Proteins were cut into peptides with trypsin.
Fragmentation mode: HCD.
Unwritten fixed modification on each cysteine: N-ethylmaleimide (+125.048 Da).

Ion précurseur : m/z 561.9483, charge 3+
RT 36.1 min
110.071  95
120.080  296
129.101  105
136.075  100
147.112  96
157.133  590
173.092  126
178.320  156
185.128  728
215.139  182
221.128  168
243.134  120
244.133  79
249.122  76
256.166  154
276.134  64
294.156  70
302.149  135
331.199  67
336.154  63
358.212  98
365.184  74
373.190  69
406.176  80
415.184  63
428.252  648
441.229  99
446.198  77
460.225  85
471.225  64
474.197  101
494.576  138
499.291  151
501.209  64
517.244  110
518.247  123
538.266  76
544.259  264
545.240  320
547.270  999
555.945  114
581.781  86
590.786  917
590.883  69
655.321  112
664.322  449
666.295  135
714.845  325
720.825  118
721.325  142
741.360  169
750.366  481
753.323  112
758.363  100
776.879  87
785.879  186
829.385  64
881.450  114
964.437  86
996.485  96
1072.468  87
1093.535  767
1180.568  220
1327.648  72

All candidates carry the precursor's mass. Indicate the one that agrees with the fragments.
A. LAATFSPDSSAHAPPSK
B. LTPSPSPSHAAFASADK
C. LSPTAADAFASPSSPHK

Result: A, LAATFSPDSSAHAPPSK. Matched b and y ions stand at 18 for A, 3 for B and 2 for C.

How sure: 0.99
Peak identities: {"y1": 147.112, "y3": 331.199, "y4": 428.252, "y5": 499.291, "y9": 881.450, "y9^2+": 441.229, "y10": 996.485, "y11": 1093.535, "y11^2+": 547.270, "y12": 1180.568, "y12^2+": 590.786, "y13": 1327.648, "y13^2+": 664.322, "y14^2+": 714.845, "y15^2+": 750.366, "y16^2+": 785.879, "b2": 185.128, "b3": 256.166, "y1-H2O": 129.101, "y11-H2O^2+": 538.266, "y12-H2O^2+": 581.781, "y13-H2O^2+": 655.321, "y15-H2O^2+": 741.360, "y16-H2O^2+": 776.879, "a2": 157.133, "prec-H2O^3+": 555.945, "internal AT": 173.092, "internal AAT": 244.133, "imm(H)": 110.071, "imm(F)": 120.080}